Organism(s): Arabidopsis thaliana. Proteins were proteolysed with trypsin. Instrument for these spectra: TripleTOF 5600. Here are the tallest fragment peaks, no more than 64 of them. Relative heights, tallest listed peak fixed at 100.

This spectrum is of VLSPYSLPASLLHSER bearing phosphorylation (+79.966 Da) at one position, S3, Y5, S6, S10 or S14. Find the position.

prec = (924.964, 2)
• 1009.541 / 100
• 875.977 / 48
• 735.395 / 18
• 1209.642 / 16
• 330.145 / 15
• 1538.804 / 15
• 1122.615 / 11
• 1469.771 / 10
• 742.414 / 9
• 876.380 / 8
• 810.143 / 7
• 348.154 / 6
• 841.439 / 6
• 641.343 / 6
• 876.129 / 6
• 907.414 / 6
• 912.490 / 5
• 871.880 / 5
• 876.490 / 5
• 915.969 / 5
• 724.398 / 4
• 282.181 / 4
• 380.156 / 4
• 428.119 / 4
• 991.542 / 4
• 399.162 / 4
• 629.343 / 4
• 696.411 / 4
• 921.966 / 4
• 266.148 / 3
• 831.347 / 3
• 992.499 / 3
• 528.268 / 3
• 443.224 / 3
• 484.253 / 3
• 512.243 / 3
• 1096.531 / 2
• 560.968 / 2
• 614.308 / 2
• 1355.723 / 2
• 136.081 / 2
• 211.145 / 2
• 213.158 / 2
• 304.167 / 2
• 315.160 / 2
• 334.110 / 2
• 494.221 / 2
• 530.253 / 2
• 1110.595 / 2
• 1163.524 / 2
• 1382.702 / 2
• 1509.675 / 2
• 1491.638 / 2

There is a fit between b3 at 380.156, y13++ at 735.395 and y13 at 1469.771 and S3, and none between b3 at 380.156, y13++ at 735.395 and y13 at 1469.771 and Y5. The signal assigned to y13++ at 735.395, y11 at 1209.642 and y13 at 1469.771 is compatible with S3 and not with S6. S3 fits y13++ at 735.395, y9 at 1009.541 and y11 at 1209.642; the alternative, S10, fails to. Result: site S3, VLS[Phospho]PYSLPASLLHSER.

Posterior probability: 0.99
Fragment assignments:
* 211.145 = internal-LP
* 213.158 = b2
* 282.181 = b3-H3PO4
* 304.167 = y2
* 330.145 = internal-PYS-H2O
* 348.154 = internal-PYS
* 380.156 = b3
* 428.119 = internal-S[Phospho]PY
* 641.343 = y5
* 724.398 = b14-H3PO4++
* 735.395 = y13++
* 742.414 = b7-H3PO4
* 841.439 = y7
* 875.977 = prec-H3PO4++
* 912.490 = y8
* 915.969 = prec-H2O++
* 991.542 = y9-H2O
* 992.499 = y9-NH3
* 1009.541 = y9
* 1122.615 = y10
* 1209.642 = y11
* 1469.771 = y13
* 1538.804 = y14-H3PO4